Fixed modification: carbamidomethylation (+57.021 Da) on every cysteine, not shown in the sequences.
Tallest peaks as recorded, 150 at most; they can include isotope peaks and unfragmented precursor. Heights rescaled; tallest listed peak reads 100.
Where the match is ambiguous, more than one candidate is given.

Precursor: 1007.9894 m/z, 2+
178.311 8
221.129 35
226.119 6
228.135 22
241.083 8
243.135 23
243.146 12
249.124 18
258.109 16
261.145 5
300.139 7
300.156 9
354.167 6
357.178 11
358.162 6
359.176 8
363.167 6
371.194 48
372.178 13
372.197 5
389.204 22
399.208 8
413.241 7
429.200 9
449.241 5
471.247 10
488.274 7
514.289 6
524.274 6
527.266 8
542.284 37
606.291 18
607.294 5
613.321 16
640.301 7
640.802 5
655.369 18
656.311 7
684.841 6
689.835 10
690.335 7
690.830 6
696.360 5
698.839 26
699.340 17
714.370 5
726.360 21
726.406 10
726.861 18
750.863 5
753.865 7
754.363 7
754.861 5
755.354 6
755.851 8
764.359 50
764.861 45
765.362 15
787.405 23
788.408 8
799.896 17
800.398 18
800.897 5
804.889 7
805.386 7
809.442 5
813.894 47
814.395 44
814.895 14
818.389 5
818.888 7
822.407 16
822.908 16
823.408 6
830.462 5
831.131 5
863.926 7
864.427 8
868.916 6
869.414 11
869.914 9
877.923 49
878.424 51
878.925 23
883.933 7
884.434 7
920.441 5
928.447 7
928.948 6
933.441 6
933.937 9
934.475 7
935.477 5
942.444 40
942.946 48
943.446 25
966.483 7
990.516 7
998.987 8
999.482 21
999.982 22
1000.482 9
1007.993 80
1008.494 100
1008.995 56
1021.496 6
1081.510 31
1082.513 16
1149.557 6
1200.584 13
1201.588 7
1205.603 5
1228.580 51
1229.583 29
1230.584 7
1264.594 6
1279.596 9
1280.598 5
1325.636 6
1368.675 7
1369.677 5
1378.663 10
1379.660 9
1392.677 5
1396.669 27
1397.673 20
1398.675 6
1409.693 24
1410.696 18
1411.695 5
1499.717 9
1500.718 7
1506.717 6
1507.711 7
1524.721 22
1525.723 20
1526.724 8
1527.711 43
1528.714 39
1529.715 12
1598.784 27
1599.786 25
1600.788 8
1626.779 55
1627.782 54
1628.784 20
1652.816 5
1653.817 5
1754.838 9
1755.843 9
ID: TFNKDGFRDFPAMVQEL, probability 99%
Modifications: none | Backbone bonds with an ion: 14 of 16 | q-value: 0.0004 | Protein's organism: Homo sapiens | Residues whose order the peaks leave open: T1-F2, G6-F7
Identified fragments: 221.129 is a2, 228.135 is int VQ, 243.135 is y2-H2O, 243.146 is int NK, 249.124 is b2, 258.109 is int QE, 261.145 is y2, 300.139 is int PAM, 357.178 is int VQE, 359.176 is int MVQ, 363.167 is b3, 371.194 is y3-H2O, 372.178 is y3-NH3, 372.197 is y3-H2O+i, 389.204 is y3, 399.208 is int PAMV, 471.247 is y4-NH3, 488.274 is y4, 527.266 is int PAMVQ, 606.291 is b5, 607.294 is b5+i, 656.311 is int PAMVQE, 689.835 is b12-H2O^2, 690.335 is b12-H2O^2+i, 698.839 is b12^2, 699.340 is b12^2+i, 753.865 is y13-H2O^2, 754.363 is y13-H2O^2+i, 754.861 is y13-H2O^2+2i, 755.354 is b13-H2O^2, 755.851 is b13-NH3^2, 764.359 is b13^2, 764.861 is b13^2+i, 765.362 is b13^2+2i, 787.405 is y7, 788.408 is y7+i, 804.889 is b14-H2O^2, 805.386 is b14-H2O^2+i, 813.894 is b14^2, 814.395 is b14^2+i, 814.895 is b14^2+2i, 868.916 is b15-H2O^2, 869.414 is b15-NH3^2, 869.914 is b15-NH3^2+i, 877.923 is b15^2, 878.424 is b15^2+i, 878.925 is b15^2+2i, 883.933 is y15^2, 884.434 is y15^2+i, 933.441 is b16-H2O^2, 933.937 is b16-NH3^2, 934.475 is y8, 935.477 is y8+i, 942.444 is b16^2, 942.946 is b16^2+i, 943.446 is b16^2+2i, 966.483 is b8, 998.987 is p-H2O^2, 999.482 is p-NH3^2, 999.982 is p-NH3^2+i, 1000.482 is p-NH3^2+2i, 1007.993 is p^2, 1008.494 is p^2+i, 1008.995 is p^2+2i, 1081.510 is b9, 1082.513 is b9+i, 1200.584 is a10, 1201.588 is a10+i, 1205.603 is y10, 1228.580 is b10, 1229.583 is b10+i, 1230.584 is b10+2i, 1325.636 is b11, 1368.675 is a12, 1369.677 is a12+i, 1378.663 is b12-H2O, 1379.660 is b12-H2O+i, 1392.677 is y12-NH3, 1396.669 is b12, 1397.673 is b12+i, 1398.675 is b12+2i, 1409.693 is y12, 1410.696 is y12+i, 1411.695 is y12+2i, 1499.717 is a13, 1500.718 is a13+i, 1506.717 is y13-H2O, 1507.711 is y13-H2O+i, 1524.721 is y13, 1525.723 is y13+i, 1526.724 is y13+2i, 1527.711 is b13, 1528.714 is b13+i, 1529.715 is b13+2i, 1598.784 is a14, 1599.786 is a14+i, 1600.788 is a14+2i, 1626.779 is b14, 1627.782 is b14+i, 1628.784 is b14+2i, 1652.816 is y14, 1653.817 is y14+i, 1754.838 is b15, 1755.843 is b15+i

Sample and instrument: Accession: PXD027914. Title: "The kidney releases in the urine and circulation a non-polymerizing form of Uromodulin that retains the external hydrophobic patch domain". Taxon: Homo sapiens. The sample: method: Orbitrap Fusion Lumos, chymotrypsin digest, EThcD. The proteins were cleaved with chymotrypsin. Frag. method: HCD.